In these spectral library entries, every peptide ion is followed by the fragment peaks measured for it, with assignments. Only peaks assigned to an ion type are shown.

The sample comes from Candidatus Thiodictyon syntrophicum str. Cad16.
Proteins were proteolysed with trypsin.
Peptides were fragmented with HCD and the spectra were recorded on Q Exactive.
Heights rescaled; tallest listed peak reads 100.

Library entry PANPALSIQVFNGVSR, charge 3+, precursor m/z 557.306
120.081  64 "imm(F)",
169.097  6 "b2",
173.128  5 "LS-CO internal",
175.119  5 "y1",
183.112  8 "LS-H2O internal",
201.123  6 "LS internal",
212.102  4 "NP internal",
242.149  9 "IQ internal",
262.151  5 "y2",
282.180  3 "PAL internal",
283.140  40 "b3",
319.140  4 "FNG internal",
329.181  6 "SIQ internal",
418.211  5 "VFNG internal",
418.240  18 "y4",
434.203  9 "b5-NH3",
444.738  7 "y8-H2O²⁺",
451.229  23 "b5",
515.255  6 "y5-NH3",
532.283  47 "y5",
564.313  21 "b6",
633.335  22 "b7-H2O",
634.322  7 "b7-NH3",
651.346  23 "b7",
662.326  6 "y6-NH3",
679.351  100 "y6",
778.419  74 "y7",
889.451  27 "y8-NH3",
892.489  6 "b9",
906.483  33 "y8"
Estimated confidence: very high

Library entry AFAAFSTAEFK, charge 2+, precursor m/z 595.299
120.081  91 "imm(F)",
129.102  8 "y1-H2O",
130.086  3 "y1-NH3",
147.113  4 "y1",
191.118  100 "a2",
201.087  4 "AE internal",
219.113  81 "b2",
290.150  64 "b3",
294.181  23 "y2",
302.135  2 "TAE internal",
333.191  4 "a4",
361.187  15 "b4",
405.214  8 "y3-H2O",
423.224  9 "y3",
494.260  10 "y4",
682.341  32 "y6",
829.410  39 "y7",
900.446  37 "y8",
971.484  61 "y9"
Estimated confidence: very high

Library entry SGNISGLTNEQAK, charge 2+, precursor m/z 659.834
129.102  2 "y1-H2O",
130.086  1 "y1-NH3",
145.061  9 "b2",
147.113  2 "y1",
172.072  2 "GN internal",
200.139  10 "y2-H2O",
201.123  2 "y2-NH3",
218.149  7 "y2",
226.081  2 "NE-H2O internal",
228.134  2 "NI internal",
231.108  7 "a3",
241.093  1 "b3-H2O",
244.093  3 "NE internal",
259.104  68 "b3",
328.197  7 "y3-H2O",
329.181  7 "y3-NH3",
344.193  16 "a4",
346.208  3 "y3",
355.160  2 "b4-NH3",
372.188  6 "b4",
442.194  4 "b5-NH3",
457.240  3 "y4-H2O",
459.220  2 "b5",
475.249  10 "y4",
589.294  12 "y5",
690.342  22 "y6",
803.422  7 "y7",
860.447  35 "y8",
929.468  3 "y9-H2O",
947.479  100 "y9",
1060.565  9 "y10"
Estimated confidence: very high

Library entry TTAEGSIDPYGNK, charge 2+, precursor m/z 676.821
129.102  8 "y1-H2O",
130.086  20 "y1-NH3",
136.076  3 "imm(Y)",
145.097  2 "TA-CO internal",
147.113  1 "y1",
155.081  3 "TA-H2O internal",
173.092  12 "TA internal",
175.108  33 "a2",
185.092  44 "b2-H2O",
201.087  8 "AE internal",
203.102  19 "b2",
213.087  2 "DP internal",
256.129  33 "b3-H2O",
258.108  3 "AEG internal",
261.123  3 "PY internal",
261.155  3 "y2",
274.140  4 "b3",
318.145  2 "PYG internal",
318.176  13 "y3",
403.180  3 "b4",
432.187  2 "PYGN internal",
433.171  3 "DPYG internal",
481.240  4 "y4",
561.266  9 "y5-NH3",
566.766  3 "y11-H2O²⁺",
578.292  100 "y5",
693.318  18 "y6",
806.402  10 "y7",
893.436  9 "y8",
950.457  57 "y9",
1079.504  18 "y10",
1150.537  24 "y11"
Estimated confidence: very high

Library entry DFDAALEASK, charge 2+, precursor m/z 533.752
120.081  20 "imm(F)",
129.102  4 "y1-H2O",
130.086  2 "y1-NH3",
141.066  2 "AS-H2O internal",
147.113  2 "y1",
159.077  2 "AS internal",
187.071  3 "DA internal",
215.139  3 "LE-CO internal",
234.145  9 "y2",
235.107  100 "a2",
243.134  3 "LE internal",
245.093  2 "b2-H2O",
258.108  9 "DAA internal",
263.102  18 "b2",
305.182  15 "y3",
378.128  14 "b3",
385.206  2 "AALE internal",
416.214  2 "y4-H2O",
434.224  15 "y4",
547.308  16 "y5",
618.346  18 "y6",
689.383  19 "y7",
804.410  38 "y8"
Estimated confidence: high